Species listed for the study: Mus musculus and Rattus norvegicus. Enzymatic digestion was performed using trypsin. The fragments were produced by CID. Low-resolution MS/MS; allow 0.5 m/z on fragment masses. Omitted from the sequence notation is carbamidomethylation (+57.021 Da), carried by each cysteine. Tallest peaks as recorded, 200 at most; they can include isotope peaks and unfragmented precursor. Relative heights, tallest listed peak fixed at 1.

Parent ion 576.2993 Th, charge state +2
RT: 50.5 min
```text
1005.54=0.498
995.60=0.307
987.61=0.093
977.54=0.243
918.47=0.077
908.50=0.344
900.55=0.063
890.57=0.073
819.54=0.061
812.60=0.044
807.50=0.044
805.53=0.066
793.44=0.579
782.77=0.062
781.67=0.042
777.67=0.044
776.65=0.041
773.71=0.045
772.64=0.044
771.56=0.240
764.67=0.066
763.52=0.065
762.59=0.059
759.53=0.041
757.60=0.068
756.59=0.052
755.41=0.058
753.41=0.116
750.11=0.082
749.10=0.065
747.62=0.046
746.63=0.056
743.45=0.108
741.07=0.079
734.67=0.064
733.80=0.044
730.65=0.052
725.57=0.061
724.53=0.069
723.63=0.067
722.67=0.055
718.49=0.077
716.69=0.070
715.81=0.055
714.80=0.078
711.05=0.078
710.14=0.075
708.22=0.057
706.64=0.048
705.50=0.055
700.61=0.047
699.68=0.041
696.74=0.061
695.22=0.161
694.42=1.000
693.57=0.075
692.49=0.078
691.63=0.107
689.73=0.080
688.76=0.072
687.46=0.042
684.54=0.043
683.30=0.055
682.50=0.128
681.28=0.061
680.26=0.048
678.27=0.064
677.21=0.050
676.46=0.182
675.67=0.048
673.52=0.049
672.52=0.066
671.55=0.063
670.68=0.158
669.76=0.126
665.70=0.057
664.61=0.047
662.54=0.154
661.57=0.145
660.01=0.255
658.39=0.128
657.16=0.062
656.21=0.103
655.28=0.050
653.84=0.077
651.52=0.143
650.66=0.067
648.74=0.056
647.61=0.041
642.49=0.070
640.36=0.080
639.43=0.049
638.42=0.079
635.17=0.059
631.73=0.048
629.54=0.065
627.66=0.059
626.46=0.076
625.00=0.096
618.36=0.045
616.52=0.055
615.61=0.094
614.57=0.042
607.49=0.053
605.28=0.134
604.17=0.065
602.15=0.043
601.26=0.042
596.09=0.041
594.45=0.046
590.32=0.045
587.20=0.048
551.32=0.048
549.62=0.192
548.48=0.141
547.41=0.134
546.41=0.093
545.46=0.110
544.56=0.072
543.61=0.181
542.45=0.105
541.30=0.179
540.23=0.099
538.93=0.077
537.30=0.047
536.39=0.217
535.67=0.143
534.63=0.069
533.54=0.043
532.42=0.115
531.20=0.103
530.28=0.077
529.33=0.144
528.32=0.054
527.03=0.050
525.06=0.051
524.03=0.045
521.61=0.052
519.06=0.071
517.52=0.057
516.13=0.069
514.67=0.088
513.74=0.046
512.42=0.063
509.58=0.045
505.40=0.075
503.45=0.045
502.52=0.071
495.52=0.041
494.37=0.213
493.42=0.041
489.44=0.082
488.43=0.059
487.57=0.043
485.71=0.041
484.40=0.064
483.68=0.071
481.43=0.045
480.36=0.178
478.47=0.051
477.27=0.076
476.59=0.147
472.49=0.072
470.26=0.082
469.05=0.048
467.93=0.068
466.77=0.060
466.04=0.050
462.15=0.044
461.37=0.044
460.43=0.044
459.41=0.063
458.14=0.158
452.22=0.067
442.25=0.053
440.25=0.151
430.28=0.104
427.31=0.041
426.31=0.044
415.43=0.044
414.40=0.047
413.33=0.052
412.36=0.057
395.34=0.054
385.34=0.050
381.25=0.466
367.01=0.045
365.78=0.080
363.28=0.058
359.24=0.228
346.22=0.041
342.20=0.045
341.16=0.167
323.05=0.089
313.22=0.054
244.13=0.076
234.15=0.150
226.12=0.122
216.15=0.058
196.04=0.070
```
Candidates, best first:
- K(fo)SDVEAIFSK - 60%
- (fo)-KSDVEAIFSK - 30%
These differ only in where the modification sits.
Measured neutral mass: 1150.584 Da
Annotation, taking the likeliest candidate:
234.15 → y2
381.25 → y3
494.37 → y4
694.42 → y6
793.44 → y7
908.50 → y8
995.60 → y9
244.13 → b2
359.24 → b3
458.14 → b4
658.39 → b6
771.56 → b7
918.47 → b8
1005.54 → b9
547.41 → y5-H2O
226.12 → b2-H2O
341.16 → b3-H2O
440.25 → b4-H2O
640.36 → b6-H2O
753.41 → b7-H2O
987.61 → b9-H2O
430.28 → a4
743.45 → a7
977.54 → y9-H2O or a9
495.52 → y4 13C
695.22 → y6 13C
772.64 → b7 13C